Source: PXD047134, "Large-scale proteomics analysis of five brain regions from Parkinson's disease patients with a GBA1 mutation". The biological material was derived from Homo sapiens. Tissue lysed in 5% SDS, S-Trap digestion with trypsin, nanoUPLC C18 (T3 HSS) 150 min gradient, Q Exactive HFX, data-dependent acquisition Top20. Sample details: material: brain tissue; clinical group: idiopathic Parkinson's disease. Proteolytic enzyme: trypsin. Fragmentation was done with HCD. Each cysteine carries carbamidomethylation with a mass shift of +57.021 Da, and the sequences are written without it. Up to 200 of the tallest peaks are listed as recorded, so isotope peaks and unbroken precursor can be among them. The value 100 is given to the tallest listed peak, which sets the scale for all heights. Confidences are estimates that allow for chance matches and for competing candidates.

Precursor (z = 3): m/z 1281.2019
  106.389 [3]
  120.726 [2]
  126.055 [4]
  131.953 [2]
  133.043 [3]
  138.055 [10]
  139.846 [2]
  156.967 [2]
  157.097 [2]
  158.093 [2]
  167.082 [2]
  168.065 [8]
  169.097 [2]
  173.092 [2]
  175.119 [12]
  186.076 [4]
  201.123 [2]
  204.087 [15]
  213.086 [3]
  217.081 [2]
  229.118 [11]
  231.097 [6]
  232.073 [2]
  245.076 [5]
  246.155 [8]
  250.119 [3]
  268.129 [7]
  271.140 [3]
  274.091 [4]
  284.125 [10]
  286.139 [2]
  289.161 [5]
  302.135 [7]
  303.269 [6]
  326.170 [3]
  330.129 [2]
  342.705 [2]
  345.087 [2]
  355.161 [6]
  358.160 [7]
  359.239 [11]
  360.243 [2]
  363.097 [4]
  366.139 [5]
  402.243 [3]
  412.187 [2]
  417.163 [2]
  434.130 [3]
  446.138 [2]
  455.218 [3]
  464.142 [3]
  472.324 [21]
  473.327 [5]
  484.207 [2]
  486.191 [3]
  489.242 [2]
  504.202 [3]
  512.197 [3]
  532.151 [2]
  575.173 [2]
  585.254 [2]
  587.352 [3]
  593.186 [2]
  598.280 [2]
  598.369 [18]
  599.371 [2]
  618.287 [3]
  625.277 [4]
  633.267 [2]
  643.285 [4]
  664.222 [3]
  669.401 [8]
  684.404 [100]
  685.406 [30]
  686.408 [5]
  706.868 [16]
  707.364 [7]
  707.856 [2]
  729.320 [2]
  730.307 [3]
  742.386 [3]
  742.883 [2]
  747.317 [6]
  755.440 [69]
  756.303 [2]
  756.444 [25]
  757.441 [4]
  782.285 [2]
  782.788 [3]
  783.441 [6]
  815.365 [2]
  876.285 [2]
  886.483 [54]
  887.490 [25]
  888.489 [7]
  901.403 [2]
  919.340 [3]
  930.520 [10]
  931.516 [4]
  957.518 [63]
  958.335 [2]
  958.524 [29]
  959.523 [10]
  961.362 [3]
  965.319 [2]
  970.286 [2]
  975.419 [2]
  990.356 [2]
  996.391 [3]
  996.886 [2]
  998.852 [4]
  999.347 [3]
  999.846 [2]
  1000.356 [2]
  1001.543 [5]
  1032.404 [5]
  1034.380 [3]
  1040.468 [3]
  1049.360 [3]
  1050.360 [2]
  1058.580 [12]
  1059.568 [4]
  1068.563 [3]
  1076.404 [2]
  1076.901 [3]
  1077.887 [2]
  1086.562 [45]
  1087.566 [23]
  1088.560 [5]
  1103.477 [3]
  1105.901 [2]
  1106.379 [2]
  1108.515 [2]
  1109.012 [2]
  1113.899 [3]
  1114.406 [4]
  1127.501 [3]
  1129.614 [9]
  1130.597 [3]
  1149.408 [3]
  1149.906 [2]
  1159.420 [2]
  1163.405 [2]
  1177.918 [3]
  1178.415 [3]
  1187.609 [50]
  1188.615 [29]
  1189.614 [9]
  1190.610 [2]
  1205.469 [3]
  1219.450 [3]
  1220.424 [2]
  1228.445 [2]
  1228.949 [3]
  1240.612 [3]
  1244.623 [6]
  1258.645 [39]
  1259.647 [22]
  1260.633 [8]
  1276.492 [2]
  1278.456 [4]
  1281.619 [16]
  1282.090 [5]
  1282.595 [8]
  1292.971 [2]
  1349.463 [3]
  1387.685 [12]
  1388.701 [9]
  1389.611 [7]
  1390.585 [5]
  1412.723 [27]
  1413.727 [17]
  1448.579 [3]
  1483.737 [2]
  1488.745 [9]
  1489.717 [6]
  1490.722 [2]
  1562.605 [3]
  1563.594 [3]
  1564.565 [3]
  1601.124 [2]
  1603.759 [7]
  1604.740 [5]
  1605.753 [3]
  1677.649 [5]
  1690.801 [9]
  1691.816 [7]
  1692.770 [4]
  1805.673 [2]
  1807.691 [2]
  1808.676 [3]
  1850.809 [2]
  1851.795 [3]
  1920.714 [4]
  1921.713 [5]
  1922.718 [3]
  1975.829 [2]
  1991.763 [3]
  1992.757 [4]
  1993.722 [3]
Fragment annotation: 133.043 is imm C(cam); 158.093 is y1-NH3+; 169.097 is int. AP; 173.092 is int. AT; 175.119 is y1+; 201.123 is a2+; 213.086 is int. PD; 217.081 is int. DT; 229.118 is b2+; 231.097 is int. TE; 232.073 is int. AC; 245.076 is int. DE; 246.155 is y2+; 268.129 is int. PST-H2O; 284.125 is int. APD; 286.139 is int. PST; 302.135 is int. TEA; 326.170 is int. PDI; 342.705 is y6++; 345.087 is int. CSD-H2O; 358.160 is b3+; 359.239 is y3+; 360.243 is y3+ isotope; 363.097 is int. CSD; 417.163 is int. DTEA; 455.218 is b4+; 464.142 is int. CSDT; 472.324 is y4+; 473.327 is y4+ isotope; 587.352 is y5+; 625.277 is b6-H2O+; 684.404 is y6+; 685.406 is y6+ isotope; 686.408 is y6+ 2nd isotope; 755.440 is y7+; 756.444 is y7+ isotope; 757.441 is y7+ 2nd isotope; 886.483 is y8+; 887.490 is y8+ isotope; 888.489 is y8+ 2nd isotope; 957.518 is y9+; 958.524 is y9+ isotope; 959.523 is y9+ 2nd isotope; 996.391 is b18++; 996.886 is b18++ isotope; 1040.468 is b9+; 1068.563 is y10-H2O+; 1076.404 is b19++; 1076.901 is b19++ isotope; 1086.562 is y10+; 1087.566 is y10+ isotope; 1088.560 is y10+ 2nd isotope; 1127.501 is b10+; 1187.609 is y11+; 1188.615 is y11+ isotope; 1189.614 is y11+ 2nd isotope; 1190.610 is y11+ 3rd isotope; 1258.645 is y12+; 1259.647 is y12+ isotope; 1387.685 is y13+; 1488.745 is y14+; 1603.759 is y15+; 1690.801 is y16+; 1691.816 is y16+ isotope; 1850.809 is y17+; 1920.714 is b17+; 1921.713 is b17+ isotope; 1922.718 is b17+ 2nd isotope; 1991.763 is b18+; 1992.757 is b18+ isotope
Leading candidate: IDEPSTPYHSMMGDDEDACSDTEATEAMAPDILAR - 0.99
Precursor mass error: +2.4 ppm
Share of listed intensity explained: 63%
Protein: Protein phosphatase inhibitor 2 (PPP1R2, P41236)
Residues: 68-102
Organism: Homo sapiens
Neutral mass: 3840.584 Da